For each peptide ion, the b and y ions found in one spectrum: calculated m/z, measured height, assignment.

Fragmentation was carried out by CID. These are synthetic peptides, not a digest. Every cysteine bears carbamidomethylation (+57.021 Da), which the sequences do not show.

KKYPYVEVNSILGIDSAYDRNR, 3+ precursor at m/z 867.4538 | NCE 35
257.197 : 0.9 "b2"
259.160 : 0.1 "b4++"
289.162 : 0.3 "y2"
362.180 : 0.2 "y5++"
390.226 : 0.1 "b6++"
397.699 : 0.2 "y6++"
420.261 : 4.8 "b3"
441.215 : 6.0 "y7++"
445.263 : 2.4 "y3"
498.728 : 0.5 "y8++"
504.282 : 0.2 "b8++"
517.313 : 0.2 "b4"
555.270 : 0.2 "y9++"
560.290 : 0.6 "y4"
561.303 : 0.2 "b9++"
583.781 : 0.7 "y10++"
604.819 : 0.3 "b10++"
640.323 : 0.6 "y11++"
661.361 : 0.3 "b11++"
680.377 : 0.5 "b5"
717.903 : 0.7 "b12++"
723.353 : 0.4 "y5"
740.381 : 0.7 "y13++"
746.414 : 1.2 "b13++"
779.445 : 1.3 "b6"
794.390 : 0.6 "y6"
797.403 : 2.0 "y14++"
846.937 : 7.7 "y15++"
860.469 : 0.3 "b15++"
881.422 : 4.5 "y7"
908.488 : 0.8 "b7"
911.458 : 7.2 "y16++"
939.504 : 0.4 "b17++"
960.992 : 6.0 "y17++"
996.449 : 0.5 "y8"
1007.556 : 0.4 "b8"
1021.036 : 0.4 "b18++"
1042.524 : 6.8 "y18++"
1078.549 : 3.9 "b19++"
1091.050 : 100.0 "y19++"
1109.533 : 0.6 "y9"
1121.599 : 0.3 "b9"
1156.600 : 0.5 "b20++"
1166.555 : 0.2 "y10"
1172.582 : 56.5 "y20++"
1208.631 : 0.1 "b10"
1213.621 : 1.4 "b21++"
1236.630 : 8.1 "y21++"
1279.639 : 0.3 "y11"
1321.715 : 0.3 "b11"
1392.723 : 0.1 "y12"
1434.799 : 0.1 "b12"
1479.755 : 0.1 "y13"
1491.821 : 0.1 "b13"
1593.798 : 0.2 "y14"
1604.905 : 0.2 "b14"
1692.866 : 0.1 "y15"
1719.932 : 1.5 "b15"
1806.964 : 0.1 "b16"

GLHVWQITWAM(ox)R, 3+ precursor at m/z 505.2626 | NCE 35
171.113 : 0.3 "b2"
175.119 : 2.0 "y1"
197.099 : 0.9 "y3++"
204.124 : 0.1 "b4++"
290.139 : 21.7 "y4++"
297.163 : 0.6 "b5++"
308.172 : 2.9 "b3"
322.154 : 9.7 "y2"
340.663 : 32.4 "y5++"
361.193 : 13.5 "b6++"
393.191 : 51.9 "y3"
397.205 : 6.6 "y6++"
407.240 : 3.5 "b4"
417.735 : 52.3 "b7++"
461.234 : 5.1 "y7++"
468.259 : 79.4 "b8++"
554.274 : 4.0 "y8++"
561.298 : 34.9 "b9++"
579.271 : 100.0 "y4"
593.319 : 3.2 "b5"
596.817 : 12.8 "b10++"
670.334 : 5.6 "b11++"
672.338 : 1.2 "y10++"
680.318 : 74.5 "y5"
721.378 : 20.0 "b6"
793.403 : 10.3 "y6"
834.462 : 21.6 "b7"
921.461 : 0.1 "y7"
935.510 : 10.2 "b8"
1121.589 : 0.2 "b9"
1192.626 : 0.1 "b10"

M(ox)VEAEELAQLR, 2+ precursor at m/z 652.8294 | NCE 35
247.111 : 27.3 "b2"
288.203 : 32.9 "y2"
365.216 : 0.3 "y6++"
376.154 : 45.2 "b3"
416.262 : 71.0 "y3"
447.191 : 24.2 "b4"
465.256 : 0.3 "y8++"
487.299 : 95.9 "y4"
576.233 : 27.2 "b5"
600.383 : 47.8 "y5"
705.276 : 23.7 "b6"
729.425 : 65.8 "y6"
818.360 : 50.6 "b7"
858.468 : 68.7 "y7"
889.397 : 48.3 "b8"
929.505 : 90.6 "y8"
1017.456 : 28.6 "b9"
1058.548 : 100.0 "y9"
1130.540 : 24.3 "b10"
1157.616 : 3.3 "y10"

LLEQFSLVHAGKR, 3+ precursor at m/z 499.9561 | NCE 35
152.111 : 0.1 "y2++"
175.119 : 0.6 "y1"
216.140 : 0.1 "y4++"
227.175 : 5.5 "b2"
284.669 : 1.2 "y5++"
303.214 : 0.1 "y2"
334.204 : 0.7 "y6++"
356.218 : 1.0 "b3"
360.235 : 0.4 "y3"
390.746 : 1.5 "y7++"
431.272 : 0.7 "y4"
434.262 : 3.2 "y8++"
484.277 : 0.9 "b4"
507.796 : 2.9 "y9++"
534.298 : 0.2 "b9++"
568.331 : 1.0 "y5"
571.825 : 6.4 "y10++"
631.345 : 0.5 "b5"
636.346 : 100.0 "y11++"
662.375 : 0.4 "b12++"
667.400 : 0.4 "y6"
692.888 : 6.7 "y12++"
718.377 : 0.2 "b6"
780.484 : 0.2 "y7"
831.461 : 0.1 "b7"
867.516 : 0.2 "y8"
930.529 : 0.1 "b8"
1014.584 : 0.1 "y9"
1067.588 : 0.1 "b9"
1195.647 : 0.1 "b11"

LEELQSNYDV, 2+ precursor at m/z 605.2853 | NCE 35
233.113 : 4.8 "y2"
243.134 : 3.9 "b2"
372.177 : 4.3 "b3"
396.177 : 4.3 "y3"
485.261 : 14.8 "b4"
510.219 : 9.0 "y4"
597.251 : 100.0 "y5"
613.319 : 16.6 "b5"
700.351 : 6.9 "b6"
725.310 : 8.8 "y6"
814.394 : 7.5 "b7"
838.394 : 3.9 "y7"
967.437 : 1.2 "y8"
977.457 : 12.2 "b8"
1092.484 : 24.6 "b9"
1096.479 : 1.6 "y9"